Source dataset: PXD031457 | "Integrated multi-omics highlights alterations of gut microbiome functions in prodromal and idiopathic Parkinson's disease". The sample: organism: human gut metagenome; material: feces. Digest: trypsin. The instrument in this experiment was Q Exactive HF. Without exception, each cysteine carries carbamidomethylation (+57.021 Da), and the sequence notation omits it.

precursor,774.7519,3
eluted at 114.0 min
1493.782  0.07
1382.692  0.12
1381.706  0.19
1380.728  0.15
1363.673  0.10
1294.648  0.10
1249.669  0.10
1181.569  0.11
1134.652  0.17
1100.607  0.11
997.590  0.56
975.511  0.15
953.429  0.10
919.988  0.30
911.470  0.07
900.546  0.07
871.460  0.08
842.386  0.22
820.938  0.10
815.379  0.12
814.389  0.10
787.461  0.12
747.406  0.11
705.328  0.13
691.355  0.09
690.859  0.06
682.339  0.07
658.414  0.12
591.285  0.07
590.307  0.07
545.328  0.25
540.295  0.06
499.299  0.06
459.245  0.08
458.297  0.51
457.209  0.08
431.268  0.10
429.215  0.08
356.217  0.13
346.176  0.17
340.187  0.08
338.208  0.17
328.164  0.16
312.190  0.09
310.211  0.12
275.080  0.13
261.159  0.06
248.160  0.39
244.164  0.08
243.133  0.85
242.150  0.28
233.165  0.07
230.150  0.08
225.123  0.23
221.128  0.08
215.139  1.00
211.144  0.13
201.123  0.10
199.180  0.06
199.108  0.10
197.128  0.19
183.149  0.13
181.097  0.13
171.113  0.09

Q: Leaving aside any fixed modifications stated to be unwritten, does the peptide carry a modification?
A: None to report.

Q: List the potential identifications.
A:
1) ELIQPTFIMDHPIEISPLTK: high, 99%

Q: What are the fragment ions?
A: 171.113 internal-PT-CO; 181.097 internal-PT-H2O; 183.149 internal-PI-CO; 199.108 internal-PT; 201.123 internal-IS; 211.144 internal-PI; 215.139 a2; 225.123 b2-H2O; 230.150 y2-H2O; 233.165 internal-FI-CO; 242.150 internal-IQ; 243.133 b2; 248.160 y2; 261.159 internal-FI; 312.190 internal-PLT; 328.164 internal-PTF-H2O; 338.208 b3-H2O; 340.187 internal-PIE; 346.176 internal-PTF; 356.217 b3; 458.297 y4; 499.299 y9^2+; 545.328 y5; 658.414 y6; 690.859 y12^2+; 691.355 y12^2+ isotope; 705.328 internal-PTFIMD; 747.406 y13^2+; 787.461 y7; 820.938 y14^2+; 871.460 y15^2+; 900.546 y8; 911.470 y16-NH3^2+; 919.988 y16^2+; 975.511 y17-NH3^2+; 997.590 y9; 1134.652 y10; 1249.669 y11; 1380.728 y12

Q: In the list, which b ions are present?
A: b2 and b3.

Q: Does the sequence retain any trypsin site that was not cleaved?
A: There are none.

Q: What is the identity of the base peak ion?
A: What appears at m/z 215.139 is a2, namely the first 2 residues (EL), charge 1+, minus CO.

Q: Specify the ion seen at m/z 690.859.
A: The identity of the m/z 690.859 peak is y12^2+: the last 12 residues (MDHPIEISPLTK), charge 2+.